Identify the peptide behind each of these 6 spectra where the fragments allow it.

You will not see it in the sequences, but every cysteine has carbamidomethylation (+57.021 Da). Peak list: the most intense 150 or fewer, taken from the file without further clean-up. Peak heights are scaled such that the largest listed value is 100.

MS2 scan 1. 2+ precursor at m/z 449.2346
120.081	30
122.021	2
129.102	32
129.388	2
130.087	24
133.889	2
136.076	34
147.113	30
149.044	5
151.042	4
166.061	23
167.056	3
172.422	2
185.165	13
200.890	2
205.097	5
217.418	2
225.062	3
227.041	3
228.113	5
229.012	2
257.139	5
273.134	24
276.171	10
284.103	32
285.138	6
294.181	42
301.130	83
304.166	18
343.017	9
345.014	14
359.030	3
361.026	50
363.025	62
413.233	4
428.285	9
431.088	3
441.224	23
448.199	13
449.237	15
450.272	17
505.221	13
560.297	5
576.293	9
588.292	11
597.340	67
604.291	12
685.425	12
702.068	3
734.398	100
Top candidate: YHFGVFK (prob. 0.95)
PTMs: none; Elemental formula: C46H60N10O9; Explained intensity: 65%; Measured neutral mass: 896.455 Da; Stretches of unproven order: F3-G4
Assigned peaks:
| m/z | ion |
|---|---|
| 120.081 | imm(F) |
| 129.102 | y1-H2O |
| 130.087 | y1-NH3 |
| 136.076 | imm(Y) |
| 147.113 | y1 |
| 205.097 | int. FG |
| 257.139 | int. HF-CO |
| 273.134 | a2 |
| 276.171 | y2-H2O |
| 285.138 | int. HF |
| 294.181 | y2 |
| 301.130 | b2 |
| 304.166 | int. FGV |
| 441.224 | int. HFGV |
| 449.237 | parent++ |
| 505.221 | b4 |
| 576.293 | a5 |
| 597.340 | y5 |
| 604.291 | b5 |
| 734.398 | y6 |

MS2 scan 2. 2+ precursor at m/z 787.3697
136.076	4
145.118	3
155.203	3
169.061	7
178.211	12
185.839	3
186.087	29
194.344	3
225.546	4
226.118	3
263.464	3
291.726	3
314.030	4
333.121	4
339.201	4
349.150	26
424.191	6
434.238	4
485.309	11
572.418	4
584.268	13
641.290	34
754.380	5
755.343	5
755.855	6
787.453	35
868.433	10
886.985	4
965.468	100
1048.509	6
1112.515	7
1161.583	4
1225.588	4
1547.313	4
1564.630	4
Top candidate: not identified
Measured neutral mass: 1572.725 Da

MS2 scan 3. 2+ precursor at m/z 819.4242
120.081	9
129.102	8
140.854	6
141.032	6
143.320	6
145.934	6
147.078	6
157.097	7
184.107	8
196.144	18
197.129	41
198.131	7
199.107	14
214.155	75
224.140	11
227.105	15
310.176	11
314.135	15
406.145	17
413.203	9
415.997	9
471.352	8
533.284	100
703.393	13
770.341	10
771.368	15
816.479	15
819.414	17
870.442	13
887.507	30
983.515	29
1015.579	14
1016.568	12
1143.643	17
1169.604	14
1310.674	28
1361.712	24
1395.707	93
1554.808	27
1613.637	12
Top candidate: QM[Oxidation]FAQQALAVPFNR via the M+1 peak (prob. 0.90)
PTMs: oxidation on M2; Elemental formula: C73H113N21O20S; Explained intensity: 30%; Organism: Trichoplusia ni; Measured neutral mass: 1636.834 Da (M+1 peak); Stretches of unproven order: Q1-M2, F3-A4, A9-V10, P11-R14
Assigned peaks:
| m/z | ion |
|---|---|
| 120.081 | imm(F) |
| 406.145 | b3-NH3 |
| 533.284 | y4 |
| 703.393 | y6 |
| 816.479 | y7 |
| 887.507 | y8 |
| 1015.579 | y9 |
| 1143.643 | y10 |
| 1361.712 | y12 |

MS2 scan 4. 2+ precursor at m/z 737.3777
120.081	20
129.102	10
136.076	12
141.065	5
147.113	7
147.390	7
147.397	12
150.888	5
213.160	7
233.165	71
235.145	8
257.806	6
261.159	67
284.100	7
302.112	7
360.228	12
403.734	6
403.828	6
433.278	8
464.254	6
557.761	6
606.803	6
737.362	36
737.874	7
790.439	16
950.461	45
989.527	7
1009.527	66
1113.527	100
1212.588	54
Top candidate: FIVYCLEDASKK via the M+1 peak (prob. 0.99)
PTMs: only the fixed ones; Elemental formula: C67H105N15O20S; Explained intensity: 69%; Measured neutral mass: 1472.741 Da (M+1 peak); Stretches of unproven order: F1-I2, L6-D8, A9-K11
Assigned peaks:
| m/z | ion |
|---|---|
| 120.081 | imm(F) |
| 129.102 | y1-H2O |
| 136.076 | imm(Y) |
| 147.113 | y1 |
| 213.160 | int. IV |
| 233.165 | a2 |
| 261.159 | b2 |
| 360.228 | b3 |
| 433.278 | y4 |
| 606.803 | y10++ |
| 790.439 | y7 |
| 950.461 | y8 |
| 1113.527 | y9 |
| 1212.588 | y10 |

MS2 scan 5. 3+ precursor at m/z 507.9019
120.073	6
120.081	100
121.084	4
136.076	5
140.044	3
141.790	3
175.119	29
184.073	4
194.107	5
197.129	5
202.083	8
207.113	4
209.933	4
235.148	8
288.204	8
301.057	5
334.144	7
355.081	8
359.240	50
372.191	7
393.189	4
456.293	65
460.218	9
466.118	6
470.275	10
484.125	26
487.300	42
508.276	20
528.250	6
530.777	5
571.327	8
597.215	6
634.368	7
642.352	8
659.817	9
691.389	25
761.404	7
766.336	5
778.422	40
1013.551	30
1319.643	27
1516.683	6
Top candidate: SNEEIFSGFQALR and an aluminium ion in place of three protons (+23.958 Da), position not fixed by the fragments (prob. 0.90)
Organism: Trichoplusia ni; Measured neutral mass: 1520.684 Da
Assigned peaks:
| m/z | ion |
|---|---|
| 120.081 | imm(F) |
| 121.084 | imm(F) isotope |
| 175.119 | y1 |
| 184.073 | b2-H2O |
| 202.083 | b2 |
| 288.204 | y2 |
| 355.081 | b3 |
| 359.240 | y3 |
| 466.118 | b4-H2O |
| 470.275 | y4-NH3 |
| 484.125 | b4 |
| 487.300 | y4 |
| 597.215 | b5 |
| 634.368 | y5 |
| 691.389 | y6 |
| 761.404 | y7-NH3 |
| 778.422 | y7 |

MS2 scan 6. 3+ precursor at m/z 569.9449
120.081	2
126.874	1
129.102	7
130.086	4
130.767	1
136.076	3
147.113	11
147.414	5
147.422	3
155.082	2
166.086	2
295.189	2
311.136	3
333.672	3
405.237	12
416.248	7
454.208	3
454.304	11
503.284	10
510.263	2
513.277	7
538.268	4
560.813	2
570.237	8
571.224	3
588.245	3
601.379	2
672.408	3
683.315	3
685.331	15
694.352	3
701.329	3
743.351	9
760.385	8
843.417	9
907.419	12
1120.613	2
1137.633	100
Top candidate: QAAGMEIVM[Oxidation]QESPTAK via the M+1 peak (prob. 0.90)
PTMs: oxidation on M9; Elemental formula: C70H119N19O26S2; Explained intensity: 32%; Organism: Trichoplusia ni; Measured neutral mass: 1706.813 Da (M+1 peak); Stretches of unproven order: Q1-E6, Q10-E11, P13-A15
Assigned peaks:
| m/z | ion |
|---|---|
| 129.102 | y1-H2O |
| 130.086 | y1-NH3 |
| 147.113 | y1 |
| 311.136 | b4-NH3 |
| 416.248 | y4 |
| 454.208 | y8++ |
| 503.284 | y5 |
| 588.245 | b6 |
| 683.315 | b7-H2O |
| 701.329 | b7 |
| 743.351 | y7-NH3 |
| 760.385 | y7 |
| 843.417 | y8-CH4SO |
| 907.419 | y8 |

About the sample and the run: Species in the dataset: Spodoptera frugiperda and Trichoplusia ni. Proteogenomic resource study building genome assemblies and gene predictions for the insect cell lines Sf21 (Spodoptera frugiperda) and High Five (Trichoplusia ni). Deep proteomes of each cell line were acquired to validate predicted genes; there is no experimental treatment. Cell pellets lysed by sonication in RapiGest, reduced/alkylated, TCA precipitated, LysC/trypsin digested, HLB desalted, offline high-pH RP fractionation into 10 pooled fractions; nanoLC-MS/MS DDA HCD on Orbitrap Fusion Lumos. The peptides come from proteins digested with trypsin. Note that fragments of known charge are reported as if singly charged.